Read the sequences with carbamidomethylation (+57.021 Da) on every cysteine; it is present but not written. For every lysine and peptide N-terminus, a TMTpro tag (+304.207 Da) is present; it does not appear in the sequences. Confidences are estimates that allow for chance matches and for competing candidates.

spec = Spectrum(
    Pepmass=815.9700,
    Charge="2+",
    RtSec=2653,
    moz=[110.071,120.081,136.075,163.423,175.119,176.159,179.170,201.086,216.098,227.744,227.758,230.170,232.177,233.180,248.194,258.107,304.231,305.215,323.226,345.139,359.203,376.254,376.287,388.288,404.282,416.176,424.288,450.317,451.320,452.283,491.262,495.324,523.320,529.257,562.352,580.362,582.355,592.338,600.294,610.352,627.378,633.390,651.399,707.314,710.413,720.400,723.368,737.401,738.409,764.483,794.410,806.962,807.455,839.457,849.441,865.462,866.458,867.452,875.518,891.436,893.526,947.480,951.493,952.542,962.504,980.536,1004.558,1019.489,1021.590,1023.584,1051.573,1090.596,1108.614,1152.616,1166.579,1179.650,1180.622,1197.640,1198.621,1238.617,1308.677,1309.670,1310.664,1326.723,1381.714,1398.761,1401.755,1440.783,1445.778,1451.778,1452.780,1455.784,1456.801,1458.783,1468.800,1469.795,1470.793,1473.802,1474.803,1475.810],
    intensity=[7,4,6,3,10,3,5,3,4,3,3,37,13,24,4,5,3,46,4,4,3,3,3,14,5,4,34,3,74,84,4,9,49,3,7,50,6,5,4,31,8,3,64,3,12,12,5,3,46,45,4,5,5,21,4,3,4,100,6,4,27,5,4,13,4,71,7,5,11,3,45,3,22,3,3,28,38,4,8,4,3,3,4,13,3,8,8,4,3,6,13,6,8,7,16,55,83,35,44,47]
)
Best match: FASQEIAEK
Match confidence: 65%
Not ruled out: FASQELAEK, 35%
Identified fragments (first sequence): {"120.081": "imm F", "201.086": "internal-AE", "216.098": "internal-SQ", "258.107": "internal-QE", "305.215": "tag ion", "345.139": "internal-SQE", "416.176": "internal-ASQE", "424.288": "a1", "451.320": "y1", "452.283": "b1", "495.324": "a2", "523.320": "b2", "562.352": "y2-H2O", "580.362": "y2", "582.355": "a3", "592.338": "b3-H2O", "610.352": "b3", "633.390": "y3-H2O", "651.399": "y3", "710.413": "a4", "720.400": "b4-H2O", "738.409": "b4", "764.483": "y4", "806.962": "precursor-H2O(2+)", "807.455": "precursor-NH3(2+)", "839.457": "a5", "849.441": "b5-H2O", "867.452": "b5", "875.518": "y5-H2O", "893.526": "y5", "952.542": "a6", "980.536": "b6", "1004.558": "y6-NH3", "1021.590": "y6", "1023.584": "a7", "1051.573": "b7", "1090.596": "y7-H2O", "1108.614": "y7", "1152.616": "a8", "1179.650": "y8", "1180.622": "b8"}

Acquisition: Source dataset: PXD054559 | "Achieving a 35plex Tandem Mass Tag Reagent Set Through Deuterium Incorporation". Organism: Homo sapiens. Recorded for this sample: material: cells. Digestion of the proteins employed trypsin. For these spectra the fragmentation method was HCD.